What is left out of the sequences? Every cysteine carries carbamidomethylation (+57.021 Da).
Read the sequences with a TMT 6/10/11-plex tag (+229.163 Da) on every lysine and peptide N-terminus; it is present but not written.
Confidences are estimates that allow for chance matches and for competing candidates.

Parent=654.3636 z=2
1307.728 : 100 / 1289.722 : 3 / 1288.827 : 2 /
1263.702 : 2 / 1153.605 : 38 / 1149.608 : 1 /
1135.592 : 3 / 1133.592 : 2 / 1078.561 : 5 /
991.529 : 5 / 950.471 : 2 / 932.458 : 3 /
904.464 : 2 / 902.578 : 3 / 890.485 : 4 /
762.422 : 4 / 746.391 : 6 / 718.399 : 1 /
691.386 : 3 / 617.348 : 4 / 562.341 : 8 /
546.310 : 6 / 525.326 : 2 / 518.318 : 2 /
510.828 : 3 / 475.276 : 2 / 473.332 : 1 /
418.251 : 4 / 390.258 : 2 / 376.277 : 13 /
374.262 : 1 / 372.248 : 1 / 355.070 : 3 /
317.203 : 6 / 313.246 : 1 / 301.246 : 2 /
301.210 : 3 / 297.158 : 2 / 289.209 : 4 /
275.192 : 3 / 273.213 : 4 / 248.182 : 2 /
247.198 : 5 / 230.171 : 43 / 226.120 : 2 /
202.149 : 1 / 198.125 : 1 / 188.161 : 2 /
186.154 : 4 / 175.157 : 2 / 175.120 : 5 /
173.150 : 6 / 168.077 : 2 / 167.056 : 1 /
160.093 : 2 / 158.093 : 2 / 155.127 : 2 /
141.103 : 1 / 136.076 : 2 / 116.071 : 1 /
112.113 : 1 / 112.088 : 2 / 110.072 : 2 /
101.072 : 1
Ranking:
1) STGAAEGEK: very strong, 99%
Modified residues: only the fixed ones | Formula: C49[13C]8H96N12[15N]2O20 | Precursor mass error: -0.6 ppm | Share of listed intensity explained: 62% | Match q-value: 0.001 | Protein match: Protein HflC (hflC1, Q0K970) | Residues: 198-206 | Measured neutral mass: 1306.713 Da | Order taken from the database: G7-E8
Ions assigned: 376.277 -> y1, 562.341 -> y3, 691.386 -> y4, 762.422 -> y5, 890.485 -> y7, 991.529 -> y8, 317.203 -> b1, 418.251 -> b2, 475.276 -> b3, 546.310 -> b4, 617.348 -> b5, 746.391 -> b6, 932.458 -> b8, 289.209 -> a1, 390.258 -> a2, 518.318 -> a4, 718.399 -> a6, 904.464 -> a8, 1307.728 -> parent, 230.171 -> cleaved tag

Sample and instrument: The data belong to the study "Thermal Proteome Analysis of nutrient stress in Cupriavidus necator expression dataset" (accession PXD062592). Source species: Cupriavidus necator H16. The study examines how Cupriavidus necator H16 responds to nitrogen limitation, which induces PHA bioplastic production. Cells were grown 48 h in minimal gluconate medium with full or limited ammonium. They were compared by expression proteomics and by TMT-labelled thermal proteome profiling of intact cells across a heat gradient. Sample conditions: strain: H16; material: cells. Cleavage enzyme: trypsin. Analysis was carried out on Q Exactive. The peak lists were processed by MaxQuant, which moves fragments of known charge to their 1+ m/z.